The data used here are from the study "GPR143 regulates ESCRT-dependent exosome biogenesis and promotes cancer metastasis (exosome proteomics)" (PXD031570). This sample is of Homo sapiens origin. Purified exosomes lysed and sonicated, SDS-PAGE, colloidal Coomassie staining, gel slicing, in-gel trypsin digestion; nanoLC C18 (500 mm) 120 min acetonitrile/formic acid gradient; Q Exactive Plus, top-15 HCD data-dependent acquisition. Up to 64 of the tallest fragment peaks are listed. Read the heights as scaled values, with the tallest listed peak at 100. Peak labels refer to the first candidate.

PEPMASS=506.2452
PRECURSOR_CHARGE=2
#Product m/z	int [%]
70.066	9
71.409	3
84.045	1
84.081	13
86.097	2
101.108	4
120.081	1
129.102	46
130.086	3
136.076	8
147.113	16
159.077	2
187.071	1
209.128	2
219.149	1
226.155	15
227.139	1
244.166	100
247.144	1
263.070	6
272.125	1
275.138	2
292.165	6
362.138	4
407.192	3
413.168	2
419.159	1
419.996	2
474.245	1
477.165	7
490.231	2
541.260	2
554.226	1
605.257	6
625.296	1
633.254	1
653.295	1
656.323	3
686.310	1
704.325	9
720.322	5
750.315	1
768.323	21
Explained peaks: {"147.11": "y1 +K", "244.17": "y2 +P", "720.32": "y6", "292.17": "b2 +YK", "407.19": "b3 +D", "554.23": "b4 +M(+15.99)", "653.30": "b5 +V", "768.32": "b6 +D", "129.10": "y1-H2O", "130.09": "y1-NH3", "226.16": "y2-H2O", "227.14": "y2-NH3", "656.32": "y6-CH4SO", "275.14": "b2-NH3", "490.23": "b4-CH4SO", "704.33": "b6-CH4SO", "750.32": "b6-H2O", "625.30": "a5", "474.25": "precursor-CH4SO^2+", "263.07": "internal DM(+15.99)", "362.14": "internal DM(+15.99)V", "477.17": "internal DM(+15.99)VD", "70.07": "immonium P", "84.08": "immonium K-NH3", "101.11": "immonium K", "136.08": "immonium Y"}
Rank 1: YKDM(+15.99)VDPK 99%
PTMs: oxidation on M4
Theoretical neutral mass: 1010.4743 Da
Cleavages seen: 6 of 7
From protein: Sodium- and chloride-dependent neutral and basic amino acid transporter B(0+) (SLC6A14, Q9UN76)
Species: Homo sapiens
Stretches of unproven order: Y1-K2